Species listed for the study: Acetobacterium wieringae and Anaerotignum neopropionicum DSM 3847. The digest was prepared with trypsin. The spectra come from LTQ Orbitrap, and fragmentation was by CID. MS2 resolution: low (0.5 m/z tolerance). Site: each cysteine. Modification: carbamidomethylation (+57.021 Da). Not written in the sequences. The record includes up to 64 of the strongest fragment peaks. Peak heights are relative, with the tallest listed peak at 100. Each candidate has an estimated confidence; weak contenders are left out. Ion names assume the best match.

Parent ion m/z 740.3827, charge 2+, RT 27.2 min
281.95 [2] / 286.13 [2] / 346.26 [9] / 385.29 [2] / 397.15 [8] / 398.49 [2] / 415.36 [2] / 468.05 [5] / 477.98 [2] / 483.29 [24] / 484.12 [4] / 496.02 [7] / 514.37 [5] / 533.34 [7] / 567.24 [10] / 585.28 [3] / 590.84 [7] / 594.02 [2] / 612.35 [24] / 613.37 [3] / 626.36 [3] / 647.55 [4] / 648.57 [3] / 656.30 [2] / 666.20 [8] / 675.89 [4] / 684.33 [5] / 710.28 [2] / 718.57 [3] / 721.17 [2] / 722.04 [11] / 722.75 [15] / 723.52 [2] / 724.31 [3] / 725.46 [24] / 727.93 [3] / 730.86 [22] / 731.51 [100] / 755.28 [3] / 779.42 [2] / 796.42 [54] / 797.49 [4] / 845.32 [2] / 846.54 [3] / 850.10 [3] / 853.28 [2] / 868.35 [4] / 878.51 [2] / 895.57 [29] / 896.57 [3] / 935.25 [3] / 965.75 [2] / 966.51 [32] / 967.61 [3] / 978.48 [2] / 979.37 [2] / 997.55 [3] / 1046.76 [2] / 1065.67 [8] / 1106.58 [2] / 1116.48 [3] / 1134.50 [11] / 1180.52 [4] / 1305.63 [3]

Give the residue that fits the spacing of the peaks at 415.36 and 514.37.
Spacing 99.01 -> valine (V), residue mass 99.07.

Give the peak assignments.
346.26 (y3), 397.15 (b4-H2O), 415.36 (b4), 483.29 (y4), 484.12 (y4 isotope), 514.37 (b5), 533.34 (y10 2+), 567.24 (b6-H2O), 585.28 (b6), 590.84 (y11 2+), 612.35 (y5), 613.37 (y5 isotope), 647.55 (y12 2+), 675.89 (y13 2+), 684.33 (b7), 725.46 (y6), 731.51 (precursor-H2O 2+), 779.42 (y7-NH3), 796.42 (y7), 797.49 (y7 isotope), 878.51 (y8-NH3), 895.57 (y8), 896.57 (y8 isotope), 966.51 (y9), 967.61 (y9 isotope), 997.55 (b10), 1065.67 (y10), 1134.50 (b11), 1305.63 (b13)

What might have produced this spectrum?
EGIDVAVALEHGNR
Reliability: 99%
Other contenders: none close

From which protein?
Aldehyde dehydrogenase EutE (sucD, A0A1F2PGT7, Acetobacterium wieringae), residues 380 to 393.

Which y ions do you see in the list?
y3, y4, y5, y6, y7, y8, y9, y10, y11, y12 and y13.

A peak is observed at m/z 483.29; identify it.
The ion at m/z 483.29 is y4, corresponding to the last 4 residues (HGNR), charge 1+.

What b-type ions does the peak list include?
b4, b5, b6, b7, b10, b11 and b13.